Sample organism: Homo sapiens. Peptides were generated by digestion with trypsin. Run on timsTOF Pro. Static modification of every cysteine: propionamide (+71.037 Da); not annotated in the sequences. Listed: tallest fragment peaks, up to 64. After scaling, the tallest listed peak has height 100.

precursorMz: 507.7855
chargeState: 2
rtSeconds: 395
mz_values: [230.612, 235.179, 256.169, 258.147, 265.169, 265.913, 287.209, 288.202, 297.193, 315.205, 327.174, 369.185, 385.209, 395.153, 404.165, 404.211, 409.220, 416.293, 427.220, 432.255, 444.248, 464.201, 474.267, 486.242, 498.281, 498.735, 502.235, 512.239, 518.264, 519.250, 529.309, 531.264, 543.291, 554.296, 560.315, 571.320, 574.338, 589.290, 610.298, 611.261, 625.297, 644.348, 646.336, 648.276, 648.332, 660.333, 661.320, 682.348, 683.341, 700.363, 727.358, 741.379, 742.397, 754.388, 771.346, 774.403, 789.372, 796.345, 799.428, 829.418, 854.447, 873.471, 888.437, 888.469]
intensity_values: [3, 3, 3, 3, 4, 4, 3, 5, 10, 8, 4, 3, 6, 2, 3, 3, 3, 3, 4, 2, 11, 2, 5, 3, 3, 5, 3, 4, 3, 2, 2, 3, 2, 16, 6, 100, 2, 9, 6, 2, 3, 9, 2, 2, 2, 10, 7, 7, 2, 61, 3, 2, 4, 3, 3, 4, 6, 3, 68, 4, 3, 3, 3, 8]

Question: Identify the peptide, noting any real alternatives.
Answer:
1. SKVEPGELR (0.99)

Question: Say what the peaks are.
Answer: 288.202 y2, 474.267 y4, 571.320 y5, 700.363 y6, 799.428 y7, 315.205 b3, 444.248 b4, 727.358 b7, 554.296 y5-17, 682.348 y6-18, 683.341 y6-17, 297.193 b3-18, 427.220 b4-17, 287.209 a3

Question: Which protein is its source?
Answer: Hyaluronan and proteoglycan link protein 2 (HAPLN2, Q9GZV7), residues 71 to 79.